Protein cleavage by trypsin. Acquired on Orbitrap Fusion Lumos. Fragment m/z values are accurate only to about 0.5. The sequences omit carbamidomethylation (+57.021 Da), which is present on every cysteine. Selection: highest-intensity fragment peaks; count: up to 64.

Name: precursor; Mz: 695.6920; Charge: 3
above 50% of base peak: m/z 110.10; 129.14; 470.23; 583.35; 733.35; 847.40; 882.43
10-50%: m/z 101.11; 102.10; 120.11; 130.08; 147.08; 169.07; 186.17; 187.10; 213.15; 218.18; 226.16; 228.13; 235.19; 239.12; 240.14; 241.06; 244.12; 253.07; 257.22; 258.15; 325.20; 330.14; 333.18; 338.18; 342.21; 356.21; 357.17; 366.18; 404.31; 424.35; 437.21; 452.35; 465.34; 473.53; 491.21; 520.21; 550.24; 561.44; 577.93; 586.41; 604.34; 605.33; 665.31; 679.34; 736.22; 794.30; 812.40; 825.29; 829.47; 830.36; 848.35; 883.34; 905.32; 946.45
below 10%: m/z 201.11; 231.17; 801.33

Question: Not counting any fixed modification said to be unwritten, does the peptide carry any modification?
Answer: Nope.

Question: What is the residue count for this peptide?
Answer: Number of residues: 18.

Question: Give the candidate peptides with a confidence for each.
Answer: KQFSLENVQEGEILHDAK (99%)

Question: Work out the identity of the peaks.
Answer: 147.08 y1+; 218.18 y2+; 333.18 y3+; 470.23 y4+; 583.35 y5+; 882.43 y8+; 257.22 b2+; 404.31 b3+; 491.21 b4+; 604.34 b5+; 733.35 b6+; 847.40 b7+; 424.35 b7++; 946.45 b8+; 201.11 y2-NH3+; 679.34 y6-NH3+; 239.12 b2-H2O+; 240.14 b2-NH3+; 829.47 b7-H2O+; 830.36 b7-NH3+; 101.11 a1+; 129.14 y1-H2O+ or b2++; 561.44 y10-H2O++ or y15+++; 110.10 Imm-H; 120.11 Imm-F; 605.33 b5+ iso1; 848.35 b7+ iso1; 883.34 y8+ iso1